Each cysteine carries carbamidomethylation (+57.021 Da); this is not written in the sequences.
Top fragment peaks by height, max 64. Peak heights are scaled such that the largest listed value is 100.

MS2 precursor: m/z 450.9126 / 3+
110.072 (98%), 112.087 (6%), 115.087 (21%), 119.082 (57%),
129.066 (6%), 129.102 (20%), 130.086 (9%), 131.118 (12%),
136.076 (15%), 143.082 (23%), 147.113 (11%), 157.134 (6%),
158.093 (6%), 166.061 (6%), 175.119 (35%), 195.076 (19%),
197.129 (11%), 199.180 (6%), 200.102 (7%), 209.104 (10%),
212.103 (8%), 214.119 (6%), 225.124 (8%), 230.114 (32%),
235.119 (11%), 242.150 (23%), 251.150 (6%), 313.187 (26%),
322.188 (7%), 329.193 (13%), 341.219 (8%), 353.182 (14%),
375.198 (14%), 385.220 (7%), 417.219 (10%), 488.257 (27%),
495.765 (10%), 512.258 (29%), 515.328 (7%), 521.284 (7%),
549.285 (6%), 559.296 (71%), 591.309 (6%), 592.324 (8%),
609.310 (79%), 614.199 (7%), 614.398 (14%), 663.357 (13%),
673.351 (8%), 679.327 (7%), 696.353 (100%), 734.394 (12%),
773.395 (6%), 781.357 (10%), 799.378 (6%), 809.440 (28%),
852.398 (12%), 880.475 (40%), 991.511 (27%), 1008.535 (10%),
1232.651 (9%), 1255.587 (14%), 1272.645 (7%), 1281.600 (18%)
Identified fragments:
696.353 y6
110.072 imm(H)
559.296 y5
880.475 y8
175.119 y1
230.114 b2
809.440 y7
488.257 y4
991.511 y9-17
313.187 internal LQA
242.150 internal QL
143.082 internal AA
115.087 internal AA-28
209.104 internal HA
417.219 y3
1008.535 y9
1232.651 y11-17
212.103 b2-18
679.327 y6-17
200.102 internal QA
322.188 internal ALH
251.150 internal LH
158.093 y1-17
112.087 imm(R-17)
Best candidate: TQLQALHAANQR, 0.99
Modifications: none
Calculated mass: 1349.7164 Da
Error: -0.3 ppm
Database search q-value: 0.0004
Stretches of unproven order: T1-Q2, N10-Q11

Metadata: Organisms in this study: Spodoptera frugiperda and Trichoplusia ni. Experimental condition: strain: Sf21; material: cells; extract: tryptic peptides, high pH reversed-phase prefractionated; method: MaxQuant Andromeda peak list, HCD FTMS. Cleavage enzyme: trypsin. Processing: isotope clusters collapsed and converted to charge 1; other peaks left as measured.